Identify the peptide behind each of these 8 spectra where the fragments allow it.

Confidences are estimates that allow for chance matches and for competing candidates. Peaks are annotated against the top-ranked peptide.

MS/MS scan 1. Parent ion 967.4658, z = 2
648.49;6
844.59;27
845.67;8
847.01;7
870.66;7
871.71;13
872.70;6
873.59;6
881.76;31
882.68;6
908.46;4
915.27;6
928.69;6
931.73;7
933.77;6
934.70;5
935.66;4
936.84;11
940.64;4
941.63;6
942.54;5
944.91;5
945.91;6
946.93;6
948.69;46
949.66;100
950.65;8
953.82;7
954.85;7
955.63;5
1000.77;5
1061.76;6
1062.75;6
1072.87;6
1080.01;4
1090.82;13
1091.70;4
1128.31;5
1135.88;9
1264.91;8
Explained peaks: 648.49 [y(6)], 844.59 [y(8)], 845.67 [y(8) isotope], 1072.87 [b(9)-H2O], 1090.82 [b(9)], 1091.70 [b(9) isotope], 1135.88 [y(10)], 1264.91 [y(11)]
Match: EIEQGLEYQPVGDTEAR, fairly confident
Backbone bonds with an ion: 4 of 16 | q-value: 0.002 | Organism: Selaginella moellendorffii | Order taken from the database: E1-L6, Y8-Q9, P10-V11, G12-R17

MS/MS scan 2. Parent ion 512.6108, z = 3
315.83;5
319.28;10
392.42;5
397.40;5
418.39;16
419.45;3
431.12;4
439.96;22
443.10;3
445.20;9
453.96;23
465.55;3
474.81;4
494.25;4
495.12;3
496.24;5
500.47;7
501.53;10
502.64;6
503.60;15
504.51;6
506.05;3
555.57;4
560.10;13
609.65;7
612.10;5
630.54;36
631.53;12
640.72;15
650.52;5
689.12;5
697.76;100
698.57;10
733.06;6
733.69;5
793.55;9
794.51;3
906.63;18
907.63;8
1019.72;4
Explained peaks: 315.83 [y(6)++], 319.28 [y(3)], 397.40 [b(8)++], 418.39 [y(4)], 419.45 [y(4) isotope], 445.20 [b(9)-H2O++ or b(9)-NH3++], 453.96 [b(9)++], 500.47 [y(5)-NH3], 501.53 [b(10)-H2O++], 555.57 [y(10)++], 560.10 [b(11)++], 609.65 [b(12)++], 612.10 [y(11)++], 630.54 [y(6)], 631.53 [y(6) isotope], 640.72 [y(12)++], 697.76 [y(13)++], 733.06 [y(14)++], 793.55 [b(8)], 794.51 [b(8) isotope], 906.63 [b(9)], 907.63 [b(9) isotope], 1019.72 [b(10)]
Match: AANGIHNDIIVVGDK, confident
Backbone bonds with an ion: 10 of 14 | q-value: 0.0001 | Order taken from the database: H6-D8, G13-K15

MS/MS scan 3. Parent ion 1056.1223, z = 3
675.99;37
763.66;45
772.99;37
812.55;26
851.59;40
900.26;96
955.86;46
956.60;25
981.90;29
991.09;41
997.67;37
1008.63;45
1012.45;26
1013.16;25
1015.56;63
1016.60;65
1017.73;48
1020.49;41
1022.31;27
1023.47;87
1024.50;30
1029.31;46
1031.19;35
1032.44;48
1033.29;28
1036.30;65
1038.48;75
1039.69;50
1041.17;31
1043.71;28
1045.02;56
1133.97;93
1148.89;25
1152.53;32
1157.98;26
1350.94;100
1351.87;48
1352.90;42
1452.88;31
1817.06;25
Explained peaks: 675.99 [y(12)++], 763.66 [b(17)-H2O++], 812.55 [b(9)-H2O or y(15)++], 851.59 [y(7)], 900.26 [b(20)-H2O++], 1015.56 [b(11)], 1133.97 [y(22)++], 1152.53 [y(10)], 1350.94 [y(12)], 1351.87 [y(12) isotope], 1817.06 [b(20)]
Match: SEGDDPSAAANPSATTAATTPTTEAPM(ox)EEDSK, tentative

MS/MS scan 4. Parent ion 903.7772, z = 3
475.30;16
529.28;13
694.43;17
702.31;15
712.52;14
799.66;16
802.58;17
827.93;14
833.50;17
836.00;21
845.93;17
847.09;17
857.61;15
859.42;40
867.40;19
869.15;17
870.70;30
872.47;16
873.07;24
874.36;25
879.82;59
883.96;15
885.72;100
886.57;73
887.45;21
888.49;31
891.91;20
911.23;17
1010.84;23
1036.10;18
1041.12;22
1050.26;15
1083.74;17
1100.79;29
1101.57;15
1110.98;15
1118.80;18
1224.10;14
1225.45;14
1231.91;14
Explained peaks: 475.30 [y(5)-H2O], 712.52 [b(14)-H2O++], 870.70 [y(8) or b(17)++], 885.72 [y(16)++]
Match: EGQGLIAEAAELMQEVAVETFGAM(ox)AK, tentative or EGQGLIAEAAELM(ox)QEVAVETFGAMAK, doubtful

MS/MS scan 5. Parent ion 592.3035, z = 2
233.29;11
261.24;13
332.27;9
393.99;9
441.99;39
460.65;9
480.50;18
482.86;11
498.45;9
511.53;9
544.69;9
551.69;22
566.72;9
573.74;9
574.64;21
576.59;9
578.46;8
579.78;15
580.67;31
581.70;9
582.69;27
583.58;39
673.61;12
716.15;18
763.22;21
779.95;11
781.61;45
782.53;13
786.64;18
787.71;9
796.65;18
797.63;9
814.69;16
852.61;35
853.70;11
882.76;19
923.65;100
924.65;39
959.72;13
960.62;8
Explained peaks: 233.29 [a(2)], 261.24 [b(2)], 332.27 [b(3)], 583.58 [parent-H2O++], 781.61 [y(7)], 782.53 [y(7) isotope], 852.61 [y(8)], 853.70 [y(8) isotope], 923.65 [y(9)]
Match: FLAAGDDFSIK, confident
Backbone bonds with an ion: 3 of 10 | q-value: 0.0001 | Order taken from the database: F1-L2, G5-K11

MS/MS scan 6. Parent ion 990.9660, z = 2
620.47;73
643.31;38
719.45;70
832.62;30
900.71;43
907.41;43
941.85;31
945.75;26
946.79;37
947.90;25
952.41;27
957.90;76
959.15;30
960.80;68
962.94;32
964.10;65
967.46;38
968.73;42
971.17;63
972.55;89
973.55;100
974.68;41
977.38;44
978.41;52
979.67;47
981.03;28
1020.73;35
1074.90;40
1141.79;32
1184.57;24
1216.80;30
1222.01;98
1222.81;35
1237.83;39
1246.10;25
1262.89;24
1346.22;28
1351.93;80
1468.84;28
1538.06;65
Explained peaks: 620.47 [y(5)], 719.45 [y(6)], 832.62 [y(7)], 960.80 [y(9)], 1074.90 [y(10)], 1237.83 [y(11)], 1262.89 [b(13)], 1351.93 [y(12)], 1538.06 [y(14)]
Match: ATDGVSVNYNGALVDDSQR, fairly confident
Backbone bonds with an ion: 8 of 18 | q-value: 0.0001 | Order taken from the database: A1-V5, S6-V7, G11-A12, D15-R19

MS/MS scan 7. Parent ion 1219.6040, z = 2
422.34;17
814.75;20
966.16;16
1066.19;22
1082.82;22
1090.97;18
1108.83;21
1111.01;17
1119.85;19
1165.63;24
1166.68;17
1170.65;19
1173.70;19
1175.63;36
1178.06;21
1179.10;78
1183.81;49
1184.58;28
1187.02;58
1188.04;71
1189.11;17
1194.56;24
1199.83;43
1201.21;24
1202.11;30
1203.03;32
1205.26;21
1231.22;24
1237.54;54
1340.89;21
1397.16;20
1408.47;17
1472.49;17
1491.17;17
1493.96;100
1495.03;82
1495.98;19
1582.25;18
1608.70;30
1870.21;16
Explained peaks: 814.75 [b(7)-NH3], 1082.82 [y(9) or b(10)-NH3], 1165.63 [y(10)-H2O], 1166.68 [y(10)-H2O isotope], 1183.81 [y(10)], 1397.16 [y(13)], 1493.96 [y(14)], 1495.03 [y(14) isotope]
Match: QIQSLNFNPGGVTSM(ox)LQVVDM(ox)K, tentative

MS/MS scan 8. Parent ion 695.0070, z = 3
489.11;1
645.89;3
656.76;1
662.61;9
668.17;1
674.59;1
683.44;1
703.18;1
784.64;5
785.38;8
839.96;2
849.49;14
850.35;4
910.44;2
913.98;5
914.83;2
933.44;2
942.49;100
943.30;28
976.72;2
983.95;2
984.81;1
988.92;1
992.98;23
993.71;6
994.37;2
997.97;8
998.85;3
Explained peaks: 784.64 [y(13)++], 910.44 [b(16)-H2O++]
Match: VTGEEYDSLIHEFM(ox)VAVK, tentative

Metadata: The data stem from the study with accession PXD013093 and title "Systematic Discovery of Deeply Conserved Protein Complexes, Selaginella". Sample source (organism): Selaginella moellendorffii. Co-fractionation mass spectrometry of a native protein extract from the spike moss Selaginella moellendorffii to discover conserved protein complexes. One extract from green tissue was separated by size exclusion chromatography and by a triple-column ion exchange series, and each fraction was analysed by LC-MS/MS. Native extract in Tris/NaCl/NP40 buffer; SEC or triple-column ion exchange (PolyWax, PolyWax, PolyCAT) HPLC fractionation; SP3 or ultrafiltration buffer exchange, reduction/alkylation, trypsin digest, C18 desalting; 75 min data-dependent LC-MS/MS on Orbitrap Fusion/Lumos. Protease used: trypsin. Spectra from Orbitrap Fusion Lumos. Fragment m/z values are accurate only to about 0.5.